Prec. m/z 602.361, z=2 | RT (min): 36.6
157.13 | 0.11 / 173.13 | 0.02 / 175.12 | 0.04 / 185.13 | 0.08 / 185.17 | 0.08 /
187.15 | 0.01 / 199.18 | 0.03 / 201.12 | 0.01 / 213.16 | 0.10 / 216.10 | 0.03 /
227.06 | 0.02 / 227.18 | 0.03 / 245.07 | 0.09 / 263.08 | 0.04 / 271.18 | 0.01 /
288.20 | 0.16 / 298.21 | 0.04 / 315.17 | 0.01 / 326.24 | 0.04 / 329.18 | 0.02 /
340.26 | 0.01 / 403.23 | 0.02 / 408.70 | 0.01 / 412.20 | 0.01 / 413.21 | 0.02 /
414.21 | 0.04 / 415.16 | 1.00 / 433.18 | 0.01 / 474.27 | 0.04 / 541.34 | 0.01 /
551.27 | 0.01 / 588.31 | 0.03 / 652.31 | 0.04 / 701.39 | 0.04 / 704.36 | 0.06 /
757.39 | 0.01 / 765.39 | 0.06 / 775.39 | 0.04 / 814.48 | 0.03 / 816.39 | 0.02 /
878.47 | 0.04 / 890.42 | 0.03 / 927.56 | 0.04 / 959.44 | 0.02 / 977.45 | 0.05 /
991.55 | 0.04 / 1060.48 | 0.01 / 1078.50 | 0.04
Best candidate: VLLLLTM(ox)TQR
Chance of being right: 0.99
Could also be: -
Elemental formula: C53H98N14O15S; Monoisotopic mass: 1202.7057 Da; Share of listed intensity explained: 21%; Bond coverage: 6 of 9; Protein match: Protein lingerer (lig, Q86S05); Species: Drosophila melanogaster; Observed mass: 1202.707 Da
Fragment ions:
y1	175.12
y4	551.27
y5	652.31
y6	765.39
y7	878.47
y8	991.55
b2	213.16
b3	326.24
y5-CH4SO	588.31
y6-CH4SO	701.39
y7-CH4SO	814.48
y8-CH4SO	927.56
a2	185.17
Another precursor seems to contribute: AILVTNLTSDATEADLR (3+), giving b2 185.13, y2 288.20, b3 298.21, y3 403.23, y4 474.27, y6 704.36, y7 775.39, y8 890.42, y9 977.45, y10 1078.50

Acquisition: The material is from Drosophila melanogaster. S2 cells transfected with HA- or Flag-tagged Gox; RIPA lysis; immunoprecipitation with antibody magnetic beads; digestion; nanoLC C18 with LTQ-Orbitrap Velos Pro (CID, experiment 1) or Orbitrap Eclipse with Aurora column (HCD, experiments 2-3), data-dependent. Sample details: strain: Schneider 2 (S2) cells; material: cultured cells; medium: Sf-900II serum-free medium. Proteins were proteolysed with trypsin.